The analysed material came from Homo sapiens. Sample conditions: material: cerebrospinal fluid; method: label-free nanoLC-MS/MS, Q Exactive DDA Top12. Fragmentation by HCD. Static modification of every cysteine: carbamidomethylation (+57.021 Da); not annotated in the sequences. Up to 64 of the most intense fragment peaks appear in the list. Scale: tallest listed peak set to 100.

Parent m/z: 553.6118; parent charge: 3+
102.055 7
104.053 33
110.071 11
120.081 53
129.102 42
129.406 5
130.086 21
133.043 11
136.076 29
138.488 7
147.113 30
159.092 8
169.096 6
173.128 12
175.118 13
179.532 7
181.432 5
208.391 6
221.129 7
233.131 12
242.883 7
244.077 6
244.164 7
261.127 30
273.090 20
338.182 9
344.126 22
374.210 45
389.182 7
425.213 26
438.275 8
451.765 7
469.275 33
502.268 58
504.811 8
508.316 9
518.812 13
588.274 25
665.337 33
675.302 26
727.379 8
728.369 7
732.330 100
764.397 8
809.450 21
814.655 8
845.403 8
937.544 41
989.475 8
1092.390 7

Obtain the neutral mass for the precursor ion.
Computed: 1657.814 Da. Method: (m/z − 1.00728) × 3.

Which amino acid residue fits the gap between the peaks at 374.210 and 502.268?
The gap equals 128.058 and corresponds to glutamine (Q), which has a residue mass of 128.059.

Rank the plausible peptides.
M(+15.99)LLQPAGSLGSYSYR (0.99)

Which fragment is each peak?
175.118 y1 +R, 338.182 y2 +Y, 425.213 y3 +S, 588.274 y4 +Y, 675.302 y5 +S, 732.330 y6 +G, 989.475 y9 +GSL, 261.127 b2 +M(+15.99)L, 374.210 b3 +L, 502.268 b4 +Q, 727.379 b7 +PAG, 233.131 a2, 169.096 internal PA, 104.053 M immonium, 136.076 Y immonium

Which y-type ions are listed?
y1, y2, y3, y4, y5, y6 and y9.